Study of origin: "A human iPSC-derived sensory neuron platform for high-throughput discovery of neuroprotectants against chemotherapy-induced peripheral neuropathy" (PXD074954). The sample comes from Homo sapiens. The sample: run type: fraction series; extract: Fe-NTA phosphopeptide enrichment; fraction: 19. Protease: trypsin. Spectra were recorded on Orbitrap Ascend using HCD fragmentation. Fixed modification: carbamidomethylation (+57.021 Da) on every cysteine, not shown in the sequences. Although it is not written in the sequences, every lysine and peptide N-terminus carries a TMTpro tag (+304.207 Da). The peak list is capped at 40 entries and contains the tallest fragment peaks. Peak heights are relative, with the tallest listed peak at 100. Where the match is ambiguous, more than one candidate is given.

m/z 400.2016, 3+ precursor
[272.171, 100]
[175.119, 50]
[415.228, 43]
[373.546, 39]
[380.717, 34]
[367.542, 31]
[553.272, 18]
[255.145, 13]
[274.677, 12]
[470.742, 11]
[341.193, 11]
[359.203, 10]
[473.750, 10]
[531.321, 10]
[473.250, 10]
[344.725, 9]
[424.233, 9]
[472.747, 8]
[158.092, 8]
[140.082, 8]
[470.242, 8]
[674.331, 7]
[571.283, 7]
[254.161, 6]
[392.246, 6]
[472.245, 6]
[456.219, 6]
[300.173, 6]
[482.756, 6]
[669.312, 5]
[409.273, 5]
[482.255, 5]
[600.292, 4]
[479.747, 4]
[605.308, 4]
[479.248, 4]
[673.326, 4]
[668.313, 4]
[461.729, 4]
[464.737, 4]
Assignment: SRPDS[Phospho]PR - confident
Elemental formula: C40[13C]7H81N14[15N]2O18P
Theoretical neutral mass: 1197.5828 Da
Mass error: +0.1 ppm
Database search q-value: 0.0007
Protein: Nipped-B-like protein (NIPBL, Q6KC79)
Position in protein: 888-894
Measured neutral mass: 1197.583 Da
Residues the ladder does not order: P3-D4
Fragment ions: 158.092: y1-NH3, 175.119: y1, 254.161: y2-H2O, 255.145: y2-NH3, 272.171: y2, 274.677: b2^2+, 341.193: y3-H3PO4, 367.542: precursor-H3PO4^3+, 380.717: b4^2+, 392.246: b1, 415.228: b5-H3PO4^2+, 456.219: y4-H3PO4, 531.321: b2-NH3, 553.272: y5-H3PO4